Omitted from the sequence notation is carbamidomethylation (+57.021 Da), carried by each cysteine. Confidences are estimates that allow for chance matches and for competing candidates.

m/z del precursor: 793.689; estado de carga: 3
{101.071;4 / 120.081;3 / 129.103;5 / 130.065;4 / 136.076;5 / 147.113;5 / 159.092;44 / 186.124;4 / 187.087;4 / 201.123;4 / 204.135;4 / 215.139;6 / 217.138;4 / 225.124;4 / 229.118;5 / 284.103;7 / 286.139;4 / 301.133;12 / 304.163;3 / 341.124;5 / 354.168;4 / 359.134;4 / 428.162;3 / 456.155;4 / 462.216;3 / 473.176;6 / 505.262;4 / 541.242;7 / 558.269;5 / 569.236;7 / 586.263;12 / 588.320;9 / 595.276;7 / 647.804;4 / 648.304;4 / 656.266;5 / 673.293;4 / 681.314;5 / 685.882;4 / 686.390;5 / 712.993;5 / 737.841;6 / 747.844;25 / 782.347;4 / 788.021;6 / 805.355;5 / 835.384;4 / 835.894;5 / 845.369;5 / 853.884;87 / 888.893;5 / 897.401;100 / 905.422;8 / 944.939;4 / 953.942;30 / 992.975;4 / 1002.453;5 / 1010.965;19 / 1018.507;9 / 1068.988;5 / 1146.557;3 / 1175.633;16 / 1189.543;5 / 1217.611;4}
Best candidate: GDWNLSPDAENSREILSRCC - 0.90
Mods: only the fixed ones | Chemical formula: C96H151N31O36S2 | Backbone bonds with an ion: 7 of 19 | Protein match: D-aspartate oxidase (DDO, Q99489) | Species: Homo sapiens | Precursor neutral mass: 2378.045 Da
Matched peaks:
{101.071;4 [unknown] / 120.081;3 [unknown] / 129.103;5 [unknown] / 130.065;4 [unknown] / 136.076;5 [unknown] / 147.113;5 [unknown] / 159.092;44 [imm. W] / 186.124;4 [unknown] / 187.087;4 [unknown] / 201.123;4 [internal-LS] / 204.135;4 [unknown] / 215.139;6 [unknown] / 217.138;4 [unknown] / 225.124;4 [unknown] / 229.118;5 [unknown] / 284.103;7 [unknown] / 286.139;4 [unknown] / 301.133;12 [internal-WN] / 304.163;3 [unknown] / 341.124;5 [b3-H2O] / 354.168;4 [unknown] / 359.134;4 [b3] / 428.162;3 [unknown] / 456.155;4 [b4-NH3] / 462.216;3 [unknown] / 473.176;6 [b4] / 505.262;4 [unknown] / 541.242;7 [unknown] / 558.269;5 [a5] / 569.236;7 [b5-NH3] / 586.263;12 [b5] / 588.320;9 [unknown] / 595.276;7 [unknown] / 647.804;4 [y10(2+)] / 648.304;4 [y10(2+) iso1] / 656.266;5 [b6-NH3] / 673.293;4 [b6] / 681.314;5 [unknown] / 685.882;4 [unknown] / 686.390;5 [unknown] / 712.993;5 [unknown] / 737.841;6 [unknown] / 747.844;25 [y12(2+)] / 782.347;4 [unknown] / 788.021;6 [unknown] / 805.355;5 [y13(2+)] / 835.384;4 [unknown] / 835.894;5 [unknown] / 845.369;5 [y14-NH3(2+)] / 853.884;87 [y14(2+)] / 888.893;5 [y15-NH3(2+)] / 897.401;100 [y15(2+)] / 905.422;8 [unknown] / 944.939;4 [y16-H2O(2+)] / 953.942;30 [y16(2+)] / 992.975;4 [unknown] / 1002.453;5 [y17-NH3(2+)] / 1010.965;19 [y17(2+)] / 1018.507;9 [unknown] / 1068.988;5 [unknown] / 1146.557;3 [unknown] / 1175.633;16 [unknown] / 1189.543;5 [unknown] / 1217.611;4 [unknown]}

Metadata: organism=Homo sapiens. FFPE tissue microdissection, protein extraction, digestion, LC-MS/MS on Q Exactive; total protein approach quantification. Sample details: material: colorectal tissue, microdissected cells (FFPE); clinical group: adenoma. Method used for fragmentation: HCD.